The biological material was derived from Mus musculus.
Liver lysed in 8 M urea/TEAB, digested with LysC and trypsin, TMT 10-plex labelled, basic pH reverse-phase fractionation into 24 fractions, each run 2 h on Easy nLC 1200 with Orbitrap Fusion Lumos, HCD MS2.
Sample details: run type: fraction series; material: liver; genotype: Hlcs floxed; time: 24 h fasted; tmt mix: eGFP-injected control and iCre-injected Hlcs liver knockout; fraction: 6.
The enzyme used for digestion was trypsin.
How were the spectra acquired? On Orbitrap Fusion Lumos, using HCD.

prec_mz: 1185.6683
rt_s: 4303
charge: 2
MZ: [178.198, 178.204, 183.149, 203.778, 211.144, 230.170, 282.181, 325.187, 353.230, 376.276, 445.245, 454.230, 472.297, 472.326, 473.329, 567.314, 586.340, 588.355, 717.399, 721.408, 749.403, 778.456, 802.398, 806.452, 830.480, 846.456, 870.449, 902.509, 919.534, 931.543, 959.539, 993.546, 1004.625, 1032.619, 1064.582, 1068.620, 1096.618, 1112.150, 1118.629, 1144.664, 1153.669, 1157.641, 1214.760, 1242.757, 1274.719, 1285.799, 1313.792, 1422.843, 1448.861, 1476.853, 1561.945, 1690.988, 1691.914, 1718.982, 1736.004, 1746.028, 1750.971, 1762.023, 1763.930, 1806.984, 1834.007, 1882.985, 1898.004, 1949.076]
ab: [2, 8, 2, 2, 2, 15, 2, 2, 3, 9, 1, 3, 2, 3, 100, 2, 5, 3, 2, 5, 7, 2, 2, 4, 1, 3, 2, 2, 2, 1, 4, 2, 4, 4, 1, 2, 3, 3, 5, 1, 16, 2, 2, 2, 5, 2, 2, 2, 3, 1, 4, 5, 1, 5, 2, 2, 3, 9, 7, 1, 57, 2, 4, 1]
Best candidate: M[Oxidation]LRPLNELLPLAYIEDPK[TMT6plex] 99%
Formula: C106[13C]4H181N24[15N]O30S | Calculated monoisotopic mass: 2369.3231 Da | Share of listed intensity explained: 70% | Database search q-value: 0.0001 | Protein: Murinoglobulin-1 (Mug1, P28665) | Protein positions: 154-171 | Protein's organism: Mus musculus | Neutral mass: 2369.322 Da
Explained peaks: 376.276 y1; 473.329 y2; 588.355 y3; 717.399 y4; 830.480 y5; 993.546 y6; 1064.582 y7; 1274.719 y9; 1112.150 y17++; 870.449 b7; 1096.618 b9; 1898.004 b16; 353.230 b3-CH4SO; 806.452 b7-CH4SO; 919.534 b8-CH4SO; 1032.619 b9-CH4SO; 1242.757 b11-CH4SO; 1313.792 b12-CH4SO; 1476.853 b13-CH4SO; 1718.982 b15-CH4SO; 1834.007 b16-CH4SO; 1068.620 a9; 1153.669 parent-CH4SO++; 282.181 int PLA; 325.187 int PLN; 445.245 int PLAY; 454.230 int PLNE; 567.314 int PLNEL; 230.170 whole tag